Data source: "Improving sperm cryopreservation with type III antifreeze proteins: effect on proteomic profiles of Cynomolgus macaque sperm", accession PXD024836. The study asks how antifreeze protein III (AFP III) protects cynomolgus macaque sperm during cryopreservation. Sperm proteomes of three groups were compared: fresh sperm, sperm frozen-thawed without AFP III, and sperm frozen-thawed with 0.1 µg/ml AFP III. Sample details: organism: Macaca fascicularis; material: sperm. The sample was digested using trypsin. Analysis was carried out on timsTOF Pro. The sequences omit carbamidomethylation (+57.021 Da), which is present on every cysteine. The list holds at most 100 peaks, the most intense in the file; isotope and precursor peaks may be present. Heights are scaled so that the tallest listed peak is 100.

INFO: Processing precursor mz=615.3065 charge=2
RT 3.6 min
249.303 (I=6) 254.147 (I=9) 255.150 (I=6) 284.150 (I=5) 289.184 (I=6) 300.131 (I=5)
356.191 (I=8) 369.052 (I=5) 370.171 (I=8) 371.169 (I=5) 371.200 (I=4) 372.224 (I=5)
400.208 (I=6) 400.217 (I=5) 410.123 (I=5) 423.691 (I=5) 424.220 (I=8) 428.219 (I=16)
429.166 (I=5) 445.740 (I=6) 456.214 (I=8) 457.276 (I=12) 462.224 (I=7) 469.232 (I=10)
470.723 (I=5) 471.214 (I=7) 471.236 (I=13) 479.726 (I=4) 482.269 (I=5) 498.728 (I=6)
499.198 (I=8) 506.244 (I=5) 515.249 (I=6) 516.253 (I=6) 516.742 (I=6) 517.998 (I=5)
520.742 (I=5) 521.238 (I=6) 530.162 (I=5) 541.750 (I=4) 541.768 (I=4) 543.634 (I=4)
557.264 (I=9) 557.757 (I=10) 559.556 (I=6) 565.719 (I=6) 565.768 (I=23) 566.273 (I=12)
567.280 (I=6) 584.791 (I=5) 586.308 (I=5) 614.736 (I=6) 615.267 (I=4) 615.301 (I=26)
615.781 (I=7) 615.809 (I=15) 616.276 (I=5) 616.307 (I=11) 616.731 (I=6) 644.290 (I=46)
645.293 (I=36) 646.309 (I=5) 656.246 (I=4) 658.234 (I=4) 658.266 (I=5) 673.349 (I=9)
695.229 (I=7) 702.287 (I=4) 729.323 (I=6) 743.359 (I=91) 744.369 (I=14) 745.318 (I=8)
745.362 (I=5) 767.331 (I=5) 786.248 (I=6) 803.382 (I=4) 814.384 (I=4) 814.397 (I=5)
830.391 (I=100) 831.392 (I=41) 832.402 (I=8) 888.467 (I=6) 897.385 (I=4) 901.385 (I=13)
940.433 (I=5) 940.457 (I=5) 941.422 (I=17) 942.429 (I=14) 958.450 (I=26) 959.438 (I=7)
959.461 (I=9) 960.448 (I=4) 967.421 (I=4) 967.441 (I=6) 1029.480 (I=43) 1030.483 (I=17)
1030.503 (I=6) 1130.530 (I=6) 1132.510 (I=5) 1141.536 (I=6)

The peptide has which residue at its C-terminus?
Lysine, written K.

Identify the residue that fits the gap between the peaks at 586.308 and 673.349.
The difference is 87.041, which corresponds to serine (S), residue mass 87.032.

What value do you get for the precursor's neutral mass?
The m/z less the proton mass (1.00728), all multiplied by 2, is 1228.598 Da.

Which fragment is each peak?
254.147: b(3)-H2O; 371.200: y(3); 400.217: b(4); 428.219: y(4); 469.232: b(5)-H2O; 470.723: y(9)-H2O^2; 471.214: y(9)-NH3^2; 479.726: y(9)^2; 506.244: y(10)-H2O^2; 515.249: y(10)^2; 557.264: y(5); 565.768: y(11)^2; 566.273: y(11)^2+i; 586.308: b(6); 615.301: precursor^2; 615.809: precursor^2+i; 616.307: precursor^2+2i; 644.290: y(6); 645.293: y(6)+i; 673.349: b(7); 743.359: y(7); 830.391: y(8); 831.392: y(8)+i; 832.402: y(8)+2i; 940.433: y(9)-H2O; 941.422: y(9)-NH3; 942.429: y(9)-NH3+i; 958.450: y(9); 959.461: y(9)+i; 1029.480: y(10); 1030.483: y(10)+i; 1130.530: y(11)

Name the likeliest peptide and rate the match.
- VTAQSVSEGSHK (high, 99%)

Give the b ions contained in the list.
b4, b6 and b7.